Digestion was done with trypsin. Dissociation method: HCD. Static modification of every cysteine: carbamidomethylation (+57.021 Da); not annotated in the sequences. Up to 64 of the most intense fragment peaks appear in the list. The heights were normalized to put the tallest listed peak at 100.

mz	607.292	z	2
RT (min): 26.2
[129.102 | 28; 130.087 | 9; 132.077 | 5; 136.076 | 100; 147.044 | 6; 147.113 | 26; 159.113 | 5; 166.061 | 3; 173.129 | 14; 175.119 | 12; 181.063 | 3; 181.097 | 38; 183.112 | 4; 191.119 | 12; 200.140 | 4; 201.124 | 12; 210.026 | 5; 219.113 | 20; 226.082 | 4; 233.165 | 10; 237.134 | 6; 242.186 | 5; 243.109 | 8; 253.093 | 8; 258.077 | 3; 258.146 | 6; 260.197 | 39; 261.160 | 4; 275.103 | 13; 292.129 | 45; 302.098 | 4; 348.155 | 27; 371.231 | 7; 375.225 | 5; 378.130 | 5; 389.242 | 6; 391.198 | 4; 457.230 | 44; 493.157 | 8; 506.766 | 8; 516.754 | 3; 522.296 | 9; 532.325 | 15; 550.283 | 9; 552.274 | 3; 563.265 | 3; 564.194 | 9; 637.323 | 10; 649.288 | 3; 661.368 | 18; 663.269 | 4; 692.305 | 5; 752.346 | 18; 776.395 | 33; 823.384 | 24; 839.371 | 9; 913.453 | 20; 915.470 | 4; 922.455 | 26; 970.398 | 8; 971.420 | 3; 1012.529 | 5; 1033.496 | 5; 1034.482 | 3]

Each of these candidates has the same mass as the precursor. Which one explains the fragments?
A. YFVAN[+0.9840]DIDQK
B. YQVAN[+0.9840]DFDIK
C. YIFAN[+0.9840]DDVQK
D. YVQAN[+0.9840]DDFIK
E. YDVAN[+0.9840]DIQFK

B

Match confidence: 99%
Labelled peaks:
  129.102 y1-H2O
  130.087 y1-NH3
  136.076 imm Y
  147.113 y1
  242.186 y2-H2O
  260.197 y2
  275.103 b2-NH3
  292.129 b2
  302.098 int(AN[+0.9840]D)
  375.225 y3
  378.130 int(N[+0.9840]DF)
  391.198 b3
  493.157 int(N[+0.9840]DFD)
  516.754 y9-H2O++
  522.296 y4
  637.323 y5
  752.346 y6
  823.384 y7
  922.455 y8
  1033.496 y9-NH3